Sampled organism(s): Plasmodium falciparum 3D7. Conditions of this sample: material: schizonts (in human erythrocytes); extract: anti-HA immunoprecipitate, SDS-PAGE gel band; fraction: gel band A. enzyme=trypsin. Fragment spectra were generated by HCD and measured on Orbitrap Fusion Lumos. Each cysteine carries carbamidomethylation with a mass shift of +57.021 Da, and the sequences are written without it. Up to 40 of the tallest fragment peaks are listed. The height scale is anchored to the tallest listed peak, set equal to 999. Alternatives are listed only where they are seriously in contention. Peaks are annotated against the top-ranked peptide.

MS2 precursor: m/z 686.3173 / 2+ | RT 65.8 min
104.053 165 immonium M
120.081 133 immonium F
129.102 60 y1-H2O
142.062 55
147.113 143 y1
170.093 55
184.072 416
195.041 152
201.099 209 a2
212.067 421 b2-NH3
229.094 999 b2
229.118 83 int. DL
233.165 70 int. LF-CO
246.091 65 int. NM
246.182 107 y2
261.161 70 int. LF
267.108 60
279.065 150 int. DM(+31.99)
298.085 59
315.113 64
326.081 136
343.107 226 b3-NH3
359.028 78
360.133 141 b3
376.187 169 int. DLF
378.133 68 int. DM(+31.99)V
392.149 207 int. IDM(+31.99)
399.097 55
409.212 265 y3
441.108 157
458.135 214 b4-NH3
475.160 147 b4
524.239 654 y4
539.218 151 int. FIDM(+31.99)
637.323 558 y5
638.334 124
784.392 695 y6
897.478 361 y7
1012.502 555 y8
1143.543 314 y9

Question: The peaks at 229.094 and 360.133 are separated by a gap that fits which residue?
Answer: Observed 131.039, residue mass 131.040, matched to methionine (M).

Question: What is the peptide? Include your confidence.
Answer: NNMDLFIDM(+31.99)VK - 90%

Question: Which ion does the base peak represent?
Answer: m/z 229.094 represents b2, namely the first 2 residues (NN), charge 1+.

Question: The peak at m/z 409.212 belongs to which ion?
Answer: The annotation at m/z 409.212 is y3, which stands for the last 3 residues (MVK), charge 1+.

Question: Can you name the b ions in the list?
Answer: b2, b3 and b4.